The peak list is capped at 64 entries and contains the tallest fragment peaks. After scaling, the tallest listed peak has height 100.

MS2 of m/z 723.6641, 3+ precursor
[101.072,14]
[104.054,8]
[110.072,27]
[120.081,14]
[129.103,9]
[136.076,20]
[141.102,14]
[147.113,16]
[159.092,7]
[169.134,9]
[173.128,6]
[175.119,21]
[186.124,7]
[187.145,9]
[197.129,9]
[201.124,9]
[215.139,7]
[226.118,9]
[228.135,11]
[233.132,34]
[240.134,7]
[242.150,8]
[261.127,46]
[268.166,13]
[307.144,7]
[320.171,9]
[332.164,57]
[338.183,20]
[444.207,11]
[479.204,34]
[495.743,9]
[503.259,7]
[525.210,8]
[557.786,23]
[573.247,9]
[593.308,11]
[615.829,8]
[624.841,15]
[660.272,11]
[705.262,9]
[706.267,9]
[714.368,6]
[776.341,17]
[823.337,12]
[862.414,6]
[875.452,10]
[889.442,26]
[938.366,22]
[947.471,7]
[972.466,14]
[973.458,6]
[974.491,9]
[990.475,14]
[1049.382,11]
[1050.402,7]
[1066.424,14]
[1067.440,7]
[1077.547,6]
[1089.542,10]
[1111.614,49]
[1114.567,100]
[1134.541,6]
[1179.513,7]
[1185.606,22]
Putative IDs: {"K[+57.0215]SWMEGLTLQDYSEHC[+57.0215]K": "75%", "[+57.0215]-KSWMEGLTLQDYSEHC[+57.0215]K": "10%", "other": "15%"}
Peak annotations, taking the likeliest candidate:
[101.072,14] <immonium Q>
[104.054,8] <immonium M>
[110.072,27] <immonium H>
[120.081,14] <?>
[129.103,9] <y1-H2O>
[136.076,20] <immonium Y>
[141.102,14] <?>
[147.113,16] <y1>
[159.092,7] <immonium W>
[169.134,9] <?>
[173.128,6] <?>
[175.119,21] <?>
[186.124,7] <?>
[187.145,9] <?>
[197.129,9] <?>
[201.124,9] <?>
[215.139,7] <?>
[226.118,9] <?>
[228.135,11] <?>
[233.132,34] <?>
[240.134,7] <?>
[242.150,8] <?>
[261.127,46] <?>
[268.166,13] <?>
[307.144,7] <y2>
[320.171,9] <?>
[332.164,57] <?>
[338.183,20] <?>
[444.207,11] <y3>
[479.204,34] <?>
[495.743,9] <b8++>
[503.259,7] <?>
[525.210,8] <y8-NH3++>
[557.786,23] <?>
[573.247,9] <y4>
[593.308,11] <?>
[615.829,8] <?>
[624.841,15] <?>
[660.272,11] <y5>
[705.262,9] <?>
[706.267,9] <?>
[714.368,6] <?>
[776.341,17] <b6>
[823.337,12] <y6>
[862.414,6] <?>
[875.452,10] <?>
[889.442,26] <?>
[938.366,22] <y7>
[947.471,7] <?>
[972.466,14] <b8-H2O>
[973.458,6] <b8-NH3>
[974.491,9] <?>
[990.475,14] <b8>
[1049.382,11] <?>
[1050.402,7] <?>
[1066.424,14] <y8>
[1067.440,7] <?>
[1077.547,6] <?>
[1089.542,10] <?>
[1111.614,49] <?>
[1114.567,100] <?>
[1134.541,6] <?>
[1179.513,7] <y9>
[1185.606,22] <?>

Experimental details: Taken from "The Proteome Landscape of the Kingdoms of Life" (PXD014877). The sample: organism: Gallus gallus; fraction: high-pH fraction 7. The proteins had been digested by trypsin. Measured on Q Exactive (HCD).